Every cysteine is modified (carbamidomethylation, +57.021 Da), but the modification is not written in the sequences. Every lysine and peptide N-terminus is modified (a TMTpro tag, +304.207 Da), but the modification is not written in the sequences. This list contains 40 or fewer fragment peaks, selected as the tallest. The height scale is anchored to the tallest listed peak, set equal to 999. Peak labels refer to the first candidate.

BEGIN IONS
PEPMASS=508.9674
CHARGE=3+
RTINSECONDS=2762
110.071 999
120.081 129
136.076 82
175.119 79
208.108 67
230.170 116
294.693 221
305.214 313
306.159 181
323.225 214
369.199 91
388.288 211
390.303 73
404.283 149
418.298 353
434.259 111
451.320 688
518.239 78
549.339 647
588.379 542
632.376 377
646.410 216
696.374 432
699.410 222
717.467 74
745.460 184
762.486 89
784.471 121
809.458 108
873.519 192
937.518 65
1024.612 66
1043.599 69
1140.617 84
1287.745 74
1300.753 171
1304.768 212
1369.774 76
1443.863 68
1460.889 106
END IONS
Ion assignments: y1 451.320 | y2 588.379 | y2++ 294.693 | b1 418.298 | b2 549.339 | b3 696.374 | b4 809.458 | b5 937.518 | y3-NH3 699.410 | y6-CH4SO 1043.599 | b3-CH4SO 632.376 | b4-CH4SO 745.460 | b5-CH4SO 873.519 | a1 390.303 | immonium H 110.071 | cleaved tag 305.214
Peptide call: LMM[Oxidation]LQHK, probability 0.99
Chemical formula: C55[13C]14H119N13[15N]4O16S2
Theoretical neutral mass: 1523.8813 Da
Bonds covered: 6 of 6
Neutral mass: 1523.880 Da
Order not shown by the fragments: none

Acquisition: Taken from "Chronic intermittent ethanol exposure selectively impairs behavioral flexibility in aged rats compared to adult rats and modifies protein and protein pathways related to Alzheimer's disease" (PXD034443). The biological material was derived from Rattus norvegicus. Experimental condition: material: hippocampus; time: young adult (8 weeks old at start); tmt mix: ethanol gavage and water gavage rats; fraction: 19. The proteins were cleaved with trypsin. Note that the instrument was Q Exactive HF.